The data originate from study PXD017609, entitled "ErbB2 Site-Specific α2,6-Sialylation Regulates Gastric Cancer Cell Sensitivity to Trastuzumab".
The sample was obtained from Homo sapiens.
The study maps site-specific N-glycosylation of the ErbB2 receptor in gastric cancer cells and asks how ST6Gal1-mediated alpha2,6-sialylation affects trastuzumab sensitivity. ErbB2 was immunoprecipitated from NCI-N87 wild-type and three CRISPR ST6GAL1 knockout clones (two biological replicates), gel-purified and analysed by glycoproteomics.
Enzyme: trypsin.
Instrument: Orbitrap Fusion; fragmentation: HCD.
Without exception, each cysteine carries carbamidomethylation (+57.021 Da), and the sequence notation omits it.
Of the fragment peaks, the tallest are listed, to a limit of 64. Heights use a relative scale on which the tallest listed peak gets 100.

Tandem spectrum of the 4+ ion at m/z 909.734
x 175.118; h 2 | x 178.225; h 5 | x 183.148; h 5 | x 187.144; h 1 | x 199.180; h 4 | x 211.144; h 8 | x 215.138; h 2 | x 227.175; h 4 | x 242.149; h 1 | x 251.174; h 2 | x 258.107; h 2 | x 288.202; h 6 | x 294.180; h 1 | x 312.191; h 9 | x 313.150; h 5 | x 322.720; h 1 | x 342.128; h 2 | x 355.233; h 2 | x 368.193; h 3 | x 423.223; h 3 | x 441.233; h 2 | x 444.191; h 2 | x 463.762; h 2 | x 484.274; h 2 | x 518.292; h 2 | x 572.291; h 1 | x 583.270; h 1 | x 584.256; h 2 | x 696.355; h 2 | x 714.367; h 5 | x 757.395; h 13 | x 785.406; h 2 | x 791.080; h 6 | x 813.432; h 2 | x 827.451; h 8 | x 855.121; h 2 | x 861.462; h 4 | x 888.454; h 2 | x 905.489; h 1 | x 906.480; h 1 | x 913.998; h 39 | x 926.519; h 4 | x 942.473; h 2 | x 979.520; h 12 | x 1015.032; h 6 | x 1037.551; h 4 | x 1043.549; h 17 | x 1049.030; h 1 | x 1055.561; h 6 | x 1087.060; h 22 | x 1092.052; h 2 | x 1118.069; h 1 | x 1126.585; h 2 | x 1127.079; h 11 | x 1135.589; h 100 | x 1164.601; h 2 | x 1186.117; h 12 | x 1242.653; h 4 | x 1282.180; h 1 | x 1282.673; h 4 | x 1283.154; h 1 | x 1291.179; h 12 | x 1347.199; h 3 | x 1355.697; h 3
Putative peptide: LLQETELVEPLTPSGAMPNQAQMRILKETELR
How sure: high, 99%
Other candidates: none found
Calculated mass: 3634.9063 Da | Bonds covered: 18 of 31 | Organism: Homo sapiens | Precursor neutral mass: 3634.907 Da
Annotation:
175.118 y1
288.202 y2
518.292 y4
913.998 y15^2+
979.520 y16^2+
1015.032 y17^2+
1043.549 y18^2+
1087.060 y19^2+
1135.589 y20^2+
757.395 y20^3+
1186.117 y21^2+
791.080 y21^3+
1242.653 y22^2+
1291.179 y23^2+
1355.697 y24^2+
227.175 b2
355.233 b3
484.274 b4
714.367 b6
827.451 b7
926.519 b8
1055.561 b9
1126.585 y20-H2O^2+
1127.079 y20-NH3^2+
1282.180 y23-H2O^2+
1282.673 y23-NH3^2+
1347.199 y24-NH3^2+
696.355 b6-H2O
1037.551 b9-H2O
199.180 a2
183.148 PL-CO internal
187.144 LT-CO internal
211.144 PL internal
215.138 LT internal
242.149 LQ internal
258.107 QE internal
294.180 PLT-H2O internal
312.191 PLT internal
313.150 PSGA internal
441.233 EPLT internal
444.191 PSGAM internal